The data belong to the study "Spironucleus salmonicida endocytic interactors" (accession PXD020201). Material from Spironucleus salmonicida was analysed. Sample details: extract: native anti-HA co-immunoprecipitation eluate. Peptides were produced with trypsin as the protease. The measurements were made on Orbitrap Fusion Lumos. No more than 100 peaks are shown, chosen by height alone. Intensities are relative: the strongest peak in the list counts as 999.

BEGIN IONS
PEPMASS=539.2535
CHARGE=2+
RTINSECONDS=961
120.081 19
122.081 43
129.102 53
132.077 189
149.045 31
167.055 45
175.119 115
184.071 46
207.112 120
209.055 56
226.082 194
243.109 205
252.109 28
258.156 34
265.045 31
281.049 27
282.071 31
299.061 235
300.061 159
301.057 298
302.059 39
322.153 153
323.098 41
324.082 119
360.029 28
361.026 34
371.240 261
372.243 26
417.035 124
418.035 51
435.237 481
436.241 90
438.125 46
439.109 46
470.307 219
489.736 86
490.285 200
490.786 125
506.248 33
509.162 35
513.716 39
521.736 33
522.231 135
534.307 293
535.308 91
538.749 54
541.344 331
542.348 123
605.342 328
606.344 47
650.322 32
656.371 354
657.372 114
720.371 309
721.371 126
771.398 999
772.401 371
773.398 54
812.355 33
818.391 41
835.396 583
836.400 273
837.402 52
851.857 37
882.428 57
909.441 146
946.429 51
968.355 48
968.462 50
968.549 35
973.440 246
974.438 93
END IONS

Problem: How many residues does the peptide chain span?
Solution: Its length is 9 residues.

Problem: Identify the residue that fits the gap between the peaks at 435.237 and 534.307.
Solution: gap=99.070; residue=valine (V); residue mass=99.068

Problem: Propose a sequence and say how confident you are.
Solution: NQDDAVIM[+15.9949]R [almost certain, 99%]

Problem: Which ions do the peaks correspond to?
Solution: y1 (175.12); y2 (322.15); y3 (435.24); y4 (534.31); y5 (605.34); y6 (720.37); y7 (835.40); b2 (243.11); y2-CH4SO (258.16); y3-CH4SO (371.24); y4-CH4SO (470.31); y5-CH4SO (541.34); y6-CH4SO (656.37); y7-CH4SO (771.40); y8-NH3 (946.43); b2-NH3 (226.08); y3-CH4SO isotope (372.24); y3 isotope (436.24); y4 isotope (535.31); y5-CH4SO isotope (542.35); y5 isotope (606.34); y6-CH4SO isotope (657.37); y6 isotope (721.37); y7-CH4SO isotope (772.40); y7-CH4SO 2nd isotope (773.40); y7 isotope (836.40); y7 2nd isotope (837.40)

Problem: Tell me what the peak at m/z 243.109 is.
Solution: What appears at m/z 243.109 is b2, namely the first 2 residues (NQ), charge 1+.

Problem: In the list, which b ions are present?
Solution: b2.

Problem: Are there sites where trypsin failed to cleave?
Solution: None were missed.

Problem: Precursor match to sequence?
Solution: The calculated m/z equals 539.2533; accordingly, the error equals +0.4 ppm.